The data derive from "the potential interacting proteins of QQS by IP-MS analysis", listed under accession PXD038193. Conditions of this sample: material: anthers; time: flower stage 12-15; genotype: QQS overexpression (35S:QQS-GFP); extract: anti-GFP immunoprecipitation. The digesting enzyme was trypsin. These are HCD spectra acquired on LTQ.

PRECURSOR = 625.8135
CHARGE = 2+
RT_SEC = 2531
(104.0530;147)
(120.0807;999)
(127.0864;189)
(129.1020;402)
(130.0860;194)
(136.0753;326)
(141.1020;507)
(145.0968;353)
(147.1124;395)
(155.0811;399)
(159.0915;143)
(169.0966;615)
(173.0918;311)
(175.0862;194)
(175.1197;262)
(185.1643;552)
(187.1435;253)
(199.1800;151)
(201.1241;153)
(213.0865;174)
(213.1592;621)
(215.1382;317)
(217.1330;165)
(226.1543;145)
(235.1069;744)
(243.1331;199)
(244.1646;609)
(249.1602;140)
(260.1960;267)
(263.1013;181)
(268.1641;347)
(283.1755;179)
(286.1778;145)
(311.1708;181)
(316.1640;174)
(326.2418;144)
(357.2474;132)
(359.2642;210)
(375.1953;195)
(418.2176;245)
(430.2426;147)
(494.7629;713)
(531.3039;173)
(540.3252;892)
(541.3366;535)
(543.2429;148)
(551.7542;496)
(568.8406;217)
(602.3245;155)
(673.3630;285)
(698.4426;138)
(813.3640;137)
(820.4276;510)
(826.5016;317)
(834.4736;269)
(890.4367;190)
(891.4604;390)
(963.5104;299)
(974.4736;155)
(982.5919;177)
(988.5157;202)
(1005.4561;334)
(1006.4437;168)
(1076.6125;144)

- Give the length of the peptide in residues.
  12 residues in total.

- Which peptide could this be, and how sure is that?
  DFPAFANLGNGK (confident)

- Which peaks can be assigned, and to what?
  immonium F = 120.08, a2 = 235.11, y10++ = 494.76, y8 = 820.43, y1-H2O = 129.10, y1 = 147.11, y9 = 891.46, y7 = 673.36, y10 = 988.52, y4 = 375.20, y1-NH3 = 130.09, b2 = 263.10, int. FPA = 316.16, y6 = 602.32
Likely co-fragmented peptide: IGPGVQIVELPK (2+, m/z 625.38): y2 = 244.16, b3 = 268.16, y3 = 357.25, y6 = 698.44, y7 = 826.50, y9 = 982.59